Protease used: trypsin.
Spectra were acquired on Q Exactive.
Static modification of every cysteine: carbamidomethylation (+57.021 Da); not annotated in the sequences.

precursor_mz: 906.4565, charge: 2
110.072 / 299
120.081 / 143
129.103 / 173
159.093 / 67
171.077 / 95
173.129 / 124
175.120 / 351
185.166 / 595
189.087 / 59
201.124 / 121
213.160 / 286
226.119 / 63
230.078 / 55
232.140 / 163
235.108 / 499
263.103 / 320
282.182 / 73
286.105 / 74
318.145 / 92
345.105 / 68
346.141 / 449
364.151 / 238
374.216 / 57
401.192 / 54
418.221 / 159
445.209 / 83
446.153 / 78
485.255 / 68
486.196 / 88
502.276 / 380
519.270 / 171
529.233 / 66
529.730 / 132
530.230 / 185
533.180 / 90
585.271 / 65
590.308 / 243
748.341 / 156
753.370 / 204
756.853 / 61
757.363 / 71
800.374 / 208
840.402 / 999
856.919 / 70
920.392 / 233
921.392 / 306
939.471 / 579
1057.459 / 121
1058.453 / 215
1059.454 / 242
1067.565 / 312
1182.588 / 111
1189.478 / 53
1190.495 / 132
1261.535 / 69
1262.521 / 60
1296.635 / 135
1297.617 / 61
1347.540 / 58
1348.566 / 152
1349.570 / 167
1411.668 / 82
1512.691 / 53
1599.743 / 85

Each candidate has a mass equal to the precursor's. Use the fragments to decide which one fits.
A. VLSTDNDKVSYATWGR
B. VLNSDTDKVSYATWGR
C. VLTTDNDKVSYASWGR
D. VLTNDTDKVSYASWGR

VLSTDNDKVSYATWGR (A). Series b and y, matched ions: 17 for A, 14 for B, 7 for C and 7 for D.

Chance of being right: 0.90
Explained peaks:
y7: 840.402
a2: 185.166
y8: 939.471
internal-YA: 235.108
y1: 175.120
y9: 1067.565
b2: 213.160
y5: 590.308
y14^2+: 800.374
y6: 753.370
y4: 519.270
y2: 232.140
y3: 418.221
y13-17^2+: 748.341
y11: 1296.635
internal-LS-28: 173.129
internal-LS: 201.124
y10: 1182.588
internal-ST-18: 171.077
y14: 1599.743
y12: 1411.668
internal-TDND: 446.153
b3-18: 282.182
y15^2+: 856.919
internal-DND: 345.105
immonium W: 159.093
y13^2+: 756.853
internal-ST: 189.087
internal-DN: 230.078
y3-17: 401.192